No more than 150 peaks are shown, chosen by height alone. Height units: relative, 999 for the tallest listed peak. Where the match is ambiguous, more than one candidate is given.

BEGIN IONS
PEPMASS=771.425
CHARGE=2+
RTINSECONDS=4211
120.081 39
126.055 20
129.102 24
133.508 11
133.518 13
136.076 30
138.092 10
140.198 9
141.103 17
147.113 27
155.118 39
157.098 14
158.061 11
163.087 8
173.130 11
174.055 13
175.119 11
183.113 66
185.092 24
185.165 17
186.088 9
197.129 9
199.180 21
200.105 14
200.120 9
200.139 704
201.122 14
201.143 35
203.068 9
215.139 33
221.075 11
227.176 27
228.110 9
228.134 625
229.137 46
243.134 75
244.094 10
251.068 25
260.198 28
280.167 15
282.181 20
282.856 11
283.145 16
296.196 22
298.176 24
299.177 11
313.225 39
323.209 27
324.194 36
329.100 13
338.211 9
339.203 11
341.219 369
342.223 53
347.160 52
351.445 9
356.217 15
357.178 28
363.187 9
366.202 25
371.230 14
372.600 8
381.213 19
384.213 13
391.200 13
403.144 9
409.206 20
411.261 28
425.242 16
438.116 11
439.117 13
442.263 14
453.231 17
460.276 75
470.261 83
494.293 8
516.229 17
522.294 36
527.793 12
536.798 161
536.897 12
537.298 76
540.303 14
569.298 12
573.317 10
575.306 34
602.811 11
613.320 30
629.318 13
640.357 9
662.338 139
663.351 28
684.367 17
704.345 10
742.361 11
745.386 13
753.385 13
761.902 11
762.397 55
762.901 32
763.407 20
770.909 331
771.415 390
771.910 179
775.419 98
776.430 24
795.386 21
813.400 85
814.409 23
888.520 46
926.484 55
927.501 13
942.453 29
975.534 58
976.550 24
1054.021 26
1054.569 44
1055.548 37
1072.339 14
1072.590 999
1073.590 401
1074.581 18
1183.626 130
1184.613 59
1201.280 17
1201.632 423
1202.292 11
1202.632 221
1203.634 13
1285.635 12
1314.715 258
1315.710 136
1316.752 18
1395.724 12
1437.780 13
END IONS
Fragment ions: 147.113 is y1; 260.198 is y2; 460.276 is y4; 575.306 is y5; 662.338 is y6; 775.419 is y7; 975.534 is y9; 1072.590 is y10; 536.798 is y10^2+; 1201.632 is y11; 1314.715 is y12; 228.134 is b2; 341.219 is b3; 470.261 is b4; 129.102 is y1-H2O; 371.230 is y3-H2O; 442.263 is y4-H2O; 1054.569 is y10-H2O; 527.793 is y10-H2O^2+; 1183.626 is y11-H2O; 1184.613 is y11-NH3; 323.209 is b3-H2O; 324.194 is b3-NH3; 453.231 is b4-NH3; 200.139 is a2; 313.225 is a3; 157.098 is int(PS-CO); 173.130 is int(SL-CO); 183.113 is int(SL-H2O); 185.092 is int(PS); 199.180 is int(LI-CO); 201.122 is int(SL); 203.068 is int(SD); 215.139 is int(IE-CO); 227.176 is int(LI); 243.134 is int(IE); 280.167 is int(PSL-H2O); 298.176 is int(PSL); 338.211 is int(LIE-H2O); 356.217 is int(LIE); 403.144 is int(SDAE); 411.261 is int(PSLL); 613.320 is int(PSLLSD); 201.143 is a2 iso1; 229.137 is b2 iso1; 299.177 is int(PSL) iso1; 342.223 is b3 iso1; 537.298 is y10^2+ iso1; 1073.590 is y10 iso1; 1202.632 is y11 iso1; 1203.634 is y11 iso2; 1315.710 is y12 iso1
Rank 1: NLIEPSLLSDAELK, 99%
Formula: C68H116N16O24
Explained intensity: 71%
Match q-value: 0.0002
Taxon: Aspergillus oryzae
Neutral mass: 1540.835 Da

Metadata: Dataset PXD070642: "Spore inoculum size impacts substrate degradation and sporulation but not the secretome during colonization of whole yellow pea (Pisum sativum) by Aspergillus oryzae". The study covers Lathyrus oleraceus and Aspergillus oryzae RIB40. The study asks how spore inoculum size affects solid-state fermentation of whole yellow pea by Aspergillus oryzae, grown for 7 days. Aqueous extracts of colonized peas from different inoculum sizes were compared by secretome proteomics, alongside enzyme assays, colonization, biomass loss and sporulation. Cleavage enzyme: trypsin. What were the spectra measured on? Orbitrap Exploris 480.